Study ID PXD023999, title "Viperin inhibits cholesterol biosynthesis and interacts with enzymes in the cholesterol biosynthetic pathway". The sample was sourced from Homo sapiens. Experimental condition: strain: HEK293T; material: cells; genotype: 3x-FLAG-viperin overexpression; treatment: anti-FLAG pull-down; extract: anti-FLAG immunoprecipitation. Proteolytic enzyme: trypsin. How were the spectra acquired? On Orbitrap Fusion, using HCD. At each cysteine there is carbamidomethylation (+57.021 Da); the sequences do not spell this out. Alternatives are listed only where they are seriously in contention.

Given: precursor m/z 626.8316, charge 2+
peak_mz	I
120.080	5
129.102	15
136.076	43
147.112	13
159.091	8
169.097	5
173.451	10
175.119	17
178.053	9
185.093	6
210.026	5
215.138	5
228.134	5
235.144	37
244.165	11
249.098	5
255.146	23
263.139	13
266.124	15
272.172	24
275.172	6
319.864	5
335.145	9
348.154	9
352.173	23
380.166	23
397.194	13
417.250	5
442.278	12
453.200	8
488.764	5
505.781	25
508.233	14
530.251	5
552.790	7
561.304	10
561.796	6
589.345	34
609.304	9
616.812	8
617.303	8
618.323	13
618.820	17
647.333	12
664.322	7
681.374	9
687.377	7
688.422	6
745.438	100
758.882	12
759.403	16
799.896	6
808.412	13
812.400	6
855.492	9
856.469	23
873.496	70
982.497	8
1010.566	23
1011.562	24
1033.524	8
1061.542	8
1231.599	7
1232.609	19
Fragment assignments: 175.119: y1 | 272.172: y2 | 442.278: y4 | 589.345: y5 | 688.422: y6 | 745.438: y7 | 873.496: y8 | 1010.566: y9 | 505.781: y9++ | 380.166: b4 | 508.233: b5 | 664.322: b7 | 255.146: y2-NH3 | 856.469: y8-NH3 | 561.304: y10-NH3++ | 397.194: b8-H2O++ | 352.173: a4 | 618.323: precursor-NH3++ | 266.124: internal QH | 417.250: internal VFGL | 120.080: imm F | 618.820: precursor-NH3++ isotope | 1011.562: y9 isotope
Matches: {"GGQHQGVFGLPR": "high, 99%"}
Chemical formula: C55H85N19O15 | Monoisotopic mass: 1251.6473 Da | Share of listed intensity explained: 56% | Bonds covered: 8 of 11 | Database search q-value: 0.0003 | Protein: Palmitoyl-protein thioesterase 1 (PPT1, P50897) | Residues whose order the peaks leave open: G1-Q3, G9-L10